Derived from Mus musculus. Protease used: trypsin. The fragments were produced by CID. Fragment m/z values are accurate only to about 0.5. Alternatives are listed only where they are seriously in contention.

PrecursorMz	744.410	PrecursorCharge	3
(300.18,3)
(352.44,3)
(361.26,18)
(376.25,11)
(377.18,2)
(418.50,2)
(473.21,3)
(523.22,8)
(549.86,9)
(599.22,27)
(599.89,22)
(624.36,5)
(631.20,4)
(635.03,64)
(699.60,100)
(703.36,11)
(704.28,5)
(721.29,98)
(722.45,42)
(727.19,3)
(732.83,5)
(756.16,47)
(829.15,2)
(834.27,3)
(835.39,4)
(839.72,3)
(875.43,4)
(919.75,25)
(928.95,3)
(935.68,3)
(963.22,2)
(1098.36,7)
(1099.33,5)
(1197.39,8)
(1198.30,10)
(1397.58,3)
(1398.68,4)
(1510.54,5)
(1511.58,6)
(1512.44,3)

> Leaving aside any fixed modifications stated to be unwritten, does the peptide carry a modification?
Yes, the peptide is modified: a TMT 6/10/11-plex tag on the N-terminus and a TMT 6/10/11-plex tag on K14.

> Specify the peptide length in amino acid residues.
Number of residues: 14.

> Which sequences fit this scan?
(+229.16)-WLYNEYVAELPTFK(+229.16), 99%

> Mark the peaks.
  376.25 y1
  523.22 y2
  624.36 y3
  721.29 y4
  361.26 y4(2+)
  834.27 y5
  1098.36 b6
  549.86 b6(2+)
  1197.39 b7
  599.22 b7(2+)
  635.03 b8(2+)
  1397.58 b9
  699.60 b9(2+)
  1510.54 b10
  756.16 b10(2+)
  703.36 y4-H2O
  919.75 b13-H2O(2+) or b13-NH3(2+)
  377.18 y1+i
  722.45 y4+i
  1099.33 b6+i
  1511.58 b10+i